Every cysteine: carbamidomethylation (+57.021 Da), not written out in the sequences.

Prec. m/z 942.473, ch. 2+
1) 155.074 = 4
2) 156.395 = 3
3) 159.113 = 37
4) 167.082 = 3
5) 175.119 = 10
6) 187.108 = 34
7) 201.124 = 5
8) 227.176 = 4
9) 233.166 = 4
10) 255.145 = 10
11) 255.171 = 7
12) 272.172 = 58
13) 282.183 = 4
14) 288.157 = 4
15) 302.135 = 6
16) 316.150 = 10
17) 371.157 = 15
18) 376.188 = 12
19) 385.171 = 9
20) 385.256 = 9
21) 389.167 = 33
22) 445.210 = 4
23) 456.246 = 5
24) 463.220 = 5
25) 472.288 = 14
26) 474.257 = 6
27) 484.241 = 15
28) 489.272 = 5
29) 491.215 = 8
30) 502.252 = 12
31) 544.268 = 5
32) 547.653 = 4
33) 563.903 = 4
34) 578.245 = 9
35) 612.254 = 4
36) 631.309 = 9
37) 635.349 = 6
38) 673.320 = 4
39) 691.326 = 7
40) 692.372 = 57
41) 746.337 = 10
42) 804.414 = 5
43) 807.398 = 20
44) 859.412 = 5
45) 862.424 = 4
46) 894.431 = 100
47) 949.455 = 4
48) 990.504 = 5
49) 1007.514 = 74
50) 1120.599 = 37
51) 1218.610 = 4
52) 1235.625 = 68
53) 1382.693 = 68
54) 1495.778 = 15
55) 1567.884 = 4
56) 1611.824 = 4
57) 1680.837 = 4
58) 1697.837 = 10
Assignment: SVSDLFDLLSDGYSIPR
Estimated probability: 0.98
Also possible: none found
Mods: none | Elemental formula: C84H130N20O29 | Calculated mass: 1882.9313 Da | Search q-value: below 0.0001 | Precursor neutral mass: 1882.931 Da
Interpreted peaks: 894.431 (y(8)), 1007.514 (y(9)), 1235.625 (y(11)), 1382.693 (y(12)), 272.172 (y(2)), 692.372 (y(6)), 1120.599 (y(10)), 159.113 (a(2)), 187.108 (b(2)), 389.167 (b(4)), 807.398 (y(7)), 1495.778 (y(13)), 371.157 (b(4)-H2O), 484.241 (b(5)-H2O), 472.288 (y(4)), 376.188 (int DLF), 502.252 (b(5)), 255.145 (y(2)-NH3), 175.119 (y(1)), 316.150 (int SDL), 1697.837 (y(15)), 746.337 (b(7)-H2O), 631.309 (b(6)-H2O), 385.256 (y(3)), 491.215 (int DLFD), 474.257 (a(5)), 635.349 (y(5)), 302.135 (int VSD), 859.412 (b(8)-H2O), 463.220 (int SDLF), 990.504 (b(9)), 201.124 (int LS), 489.272 (int LFDL), 1218.610 (y(11)-NH3), 227.176 (int LL)

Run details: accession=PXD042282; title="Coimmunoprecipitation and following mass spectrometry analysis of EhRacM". Taxon: Entamoeba histolytica HM-1:IMSS. Recorded for this sample: strain: HM-1:IMSS; material: trophozoites; genotype: HA-EhRacM overexpression; treatment: DSP crosslinking; medium: BIS medium; extract: anti-HA co-immunoprecipitation eluate. The protease here was trypsin. The mass spectrometer used for acquisition was Orbitrap Fusion Lumos.